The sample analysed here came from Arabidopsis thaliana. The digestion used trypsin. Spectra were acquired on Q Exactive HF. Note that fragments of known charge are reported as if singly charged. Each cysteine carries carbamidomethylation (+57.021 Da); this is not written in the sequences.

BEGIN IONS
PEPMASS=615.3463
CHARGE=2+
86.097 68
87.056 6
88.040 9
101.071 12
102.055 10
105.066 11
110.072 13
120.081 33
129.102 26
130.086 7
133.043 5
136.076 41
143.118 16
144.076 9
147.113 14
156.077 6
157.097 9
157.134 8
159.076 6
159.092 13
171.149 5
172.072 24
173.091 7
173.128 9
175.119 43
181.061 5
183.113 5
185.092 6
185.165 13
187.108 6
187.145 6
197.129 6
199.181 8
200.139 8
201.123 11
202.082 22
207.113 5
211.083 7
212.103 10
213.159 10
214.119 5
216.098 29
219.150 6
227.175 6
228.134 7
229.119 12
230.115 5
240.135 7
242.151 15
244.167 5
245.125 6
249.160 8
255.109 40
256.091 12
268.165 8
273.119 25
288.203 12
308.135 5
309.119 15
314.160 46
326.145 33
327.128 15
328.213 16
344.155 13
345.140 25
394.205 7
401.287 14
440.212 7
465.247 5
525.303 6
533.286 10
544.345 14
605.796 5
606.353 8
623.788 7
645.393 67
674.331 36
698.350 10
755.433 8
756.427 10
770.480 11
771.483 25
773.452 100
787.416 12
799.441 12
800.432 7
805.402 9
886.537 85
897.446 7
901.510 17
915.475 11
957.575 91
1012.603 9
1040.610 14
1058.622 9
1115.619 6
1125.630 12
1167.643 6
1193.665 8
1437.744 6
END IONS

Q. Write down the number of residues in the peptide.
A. A total of 11 residues.

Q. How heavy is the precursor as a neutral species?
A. 1228.678 Da, calculated as (m/z − 1.00728) × 2.

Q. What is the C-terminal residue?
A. Arginine, written R.

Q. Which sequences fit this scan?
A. NGTALQTE(me)LIR (90%)

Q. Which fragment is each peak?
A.
- 175.119: y1
- 288.203: y2
- 401.287: y3
- 544.345: y4
- 645.393: y5
- 773.452: y6
- 886.537: y7
- 957.575: y8
- 1058.622: y9
- 172.072: b2
- 273.119: b3
- 344.155: b4
- 756.427: y6-NH3
- 1040.610: y9-H2O
- 255.109: b3-H2O
- 256.091: b3-NH3
- 326.145: b4-H2O
- 327.128: b4-NH3
- 440.212: b5-NH3
- 87.056: a1
- 144.076: a2
- 245.125: a3
- 159.076: GT internal
- 173.091: TA internal
- 199.181: LI-CO internal
- 212.103: QT-H2O internal
- 227.175: LI internal
- 230.115: QT internal
- 242.151: LQ internal
- 86.097: L/I immonium
- 101.071: Q immonium

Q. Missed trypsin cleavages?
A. Missed sites: 0.

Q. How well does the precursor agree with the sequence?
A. Compared with the calculated m/z (615.3461), the error amounts to +0.4 ppm.

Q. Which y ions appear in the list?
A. y1, y2, y3, y4, y5, y6, y7, y8 and y9.